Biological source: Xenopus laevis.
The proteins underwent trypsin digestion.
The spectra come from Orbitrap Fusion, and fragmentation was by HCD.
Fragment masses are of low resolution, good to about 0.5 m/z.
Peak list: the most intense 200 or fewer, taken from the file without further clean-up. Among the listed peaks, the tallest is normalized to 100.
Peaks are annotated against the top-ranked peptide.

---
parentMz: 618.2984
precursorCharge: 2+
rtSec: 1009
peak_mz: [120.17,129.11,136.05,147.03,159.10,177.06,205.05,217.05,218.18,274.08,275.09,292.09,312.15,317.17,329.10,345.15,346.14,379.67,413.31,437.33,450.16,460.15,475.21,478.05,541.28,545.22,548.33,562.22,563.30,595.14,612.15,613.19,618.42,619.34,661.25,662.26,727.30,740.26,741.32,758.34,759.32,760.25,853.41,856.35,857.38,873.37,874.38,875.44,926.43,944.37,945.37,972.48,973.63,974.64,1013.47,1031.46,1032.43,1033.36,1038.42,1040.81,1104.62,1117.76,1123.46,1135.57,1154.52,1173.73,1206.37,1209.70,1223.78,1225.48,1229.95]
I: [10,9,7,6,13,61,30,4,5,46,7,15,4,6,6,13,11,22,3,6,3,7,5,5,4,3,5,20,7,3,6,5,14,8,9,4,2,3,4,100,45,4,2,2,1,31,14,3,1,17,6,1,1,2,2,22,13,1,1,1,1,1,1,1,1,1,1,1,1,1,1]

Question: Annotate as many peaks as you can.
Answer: 147.03 y1+, 218.18 y2+, 346.14 y3+, 475.21 y4+, 562.22 y5+, 661.25 y6+, 758.34 y7+, 379.67 y7++, 873.37 y8+, 437.33 y8++, 944.37 y9+, 1031.46 y10+, 205.05 b2+, 292.09 b3+, 478.05 b5+, 129.11 y1-H2O+, 329.10 y3-NH3+, 545.22 y5-NH3+, 740.26 y7-H2O+, 741.32 y7-NH3+, 926.43 y9-H2O+, 1013.47 y10-H2O+, 274.08 b3-H2O+, 345.15 b4-H2O+, 460.15 b5-H2O+, 177.06 a2+, 450.16 a5+, 120.17 imm(F), 563.30 y5+ 13C, 662.26 y6+ 13C, 759.32 y7+ 13C, 874.38 y8+ 13C, 945.37 y9+ 13C, 1032.43 y10+ 13C

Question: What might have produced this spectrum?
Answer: GFSADPVSEQAK - 99%

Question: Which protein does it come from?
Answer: MGC86501 protein (zpy1.S, Q66IN3), residues 722 to 733 (not unique: other genes encoding it, 1).

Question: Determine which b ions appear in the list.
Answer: b2, b3 and b5.

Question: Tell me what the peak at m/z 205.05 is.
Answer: m/z 205.05 is due to b2+, that is, the first 2 residues (GF), charge 1+.